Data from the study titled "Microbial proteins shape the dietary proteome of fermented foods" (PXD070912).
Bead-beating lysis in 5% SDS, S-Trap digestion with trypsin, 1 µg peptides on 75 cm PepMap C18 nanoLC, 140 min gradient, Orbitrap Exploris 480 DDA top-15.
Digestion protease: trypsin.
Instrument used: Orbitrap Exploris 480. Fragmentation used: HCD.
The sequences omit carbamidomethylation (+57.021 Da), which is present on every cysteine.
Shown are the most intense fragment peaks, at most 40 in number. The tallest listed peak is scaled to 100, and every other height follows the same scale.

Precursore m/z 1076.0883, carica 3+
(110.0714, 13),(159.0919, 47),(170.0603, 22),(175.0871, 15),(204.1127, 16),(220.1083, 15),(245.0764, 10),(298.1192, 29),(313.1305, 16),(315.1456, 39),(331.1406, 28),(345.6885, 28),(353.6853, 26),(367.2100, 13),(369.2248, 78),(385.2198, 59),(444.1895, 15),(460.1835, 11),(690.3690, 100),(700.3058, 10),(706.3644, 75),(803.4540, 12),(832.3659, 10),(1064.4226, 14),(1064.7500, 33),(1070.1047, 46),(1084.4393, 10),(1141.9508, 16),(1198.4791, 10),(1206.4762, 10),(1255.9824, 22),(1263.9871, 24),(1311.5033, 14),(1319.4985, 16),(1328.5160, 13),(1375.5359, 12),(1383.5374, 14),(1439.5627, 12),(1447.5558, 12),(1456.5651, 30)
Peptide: not identified
Observed mass: 3225.243 Da